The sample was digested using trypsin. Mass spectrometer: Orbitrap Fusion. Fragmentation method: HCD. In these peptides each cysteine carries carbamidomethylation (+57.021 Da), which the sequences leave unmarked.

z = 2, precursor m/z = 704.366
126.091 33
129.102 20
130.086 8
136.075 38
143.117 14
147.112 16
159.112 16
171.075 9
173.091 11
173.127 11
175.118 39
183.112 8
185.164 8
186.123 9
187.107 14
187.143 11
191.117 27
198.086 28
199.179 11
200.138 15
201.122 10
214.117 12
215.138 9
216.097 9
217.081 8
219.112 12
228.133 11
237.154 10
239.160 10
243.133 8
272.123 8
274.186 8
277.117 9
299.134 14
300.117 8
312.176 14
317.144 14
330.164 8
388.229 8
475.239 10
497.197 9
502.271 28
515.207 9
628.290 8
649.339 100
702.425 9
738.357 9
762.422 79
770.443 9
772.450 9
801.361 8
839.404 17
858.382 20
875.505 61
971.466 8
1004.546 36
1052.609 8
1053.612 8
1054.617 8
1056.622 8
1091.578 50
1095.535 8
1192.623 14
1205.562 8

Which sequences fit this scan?
GSATSELIFNNVR - 0.99

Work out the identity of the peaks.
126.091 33 ?
129.102 20 ?
130.086 8 ?
136.075 38 ?
143.117 14 ?
147.112 16 ?
159.112 16 ?
171.075 9 ?
173.091 11 int. AT
173.127 11 ?
175.118 39 y(1)
183.112 8 ?
185.164 8 ?
186.123 9 int. NV-28
187.107 14 ?
187.143 11 ?
191.117 27 ?
198.086 28 b(3)-18
199.179 11 ?
200.138 15 ?
201.122 10 ?
214.117 12 int. NV
215.138 9 int. EL-28
216.097 9 b(3)
217.081 8 int. SE
219.112 12 ?
228.133 11 ?
237.154 10 ?
239.160 10 ?
243.133 8 int. EL
272.123 8 ?
274.186 8 y(2)
277.117 9 ?
299.134 14 b(4)-18
300.117 8 ?
312.176 14 ?
317.144 14 b(4)
330.164 8 int. SEL
388.229 8 y(3)
475.239 10 ?
497.197 9 ?
502.271 28 y(4)
515.207 9 b(6)-18
628.290 8 b(7)-18
649.339 100 y(5)
702.425 9 ?
738.357 9 ?
762.422 79 y(6)
770.443 9 ?
772.450 9 ?
801.361 8 ?
839.404 17 ?
858.382 20 ?
875.505 61 y(7)
971.466 8 ?
1004.546 36 y(8)
1052.609 8 ?
1053.612 8 ?
1054.617 8 ?
1056.622 8 ?
1091.578 50 y(9)
1095.535 8 ?
1192.623 14 y(10)
1205.562 8 ?

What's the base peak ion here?
m/z 649.339 = y(5); the last 5 residues (FNNVR), charge 1+.

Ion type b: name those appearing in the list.
b3 and b4.

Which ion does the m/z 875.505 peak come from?
m/z 875.505: y(7), the last 7 residues (LIFNNVR), charge 1+.

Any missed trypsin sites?
Count: 0.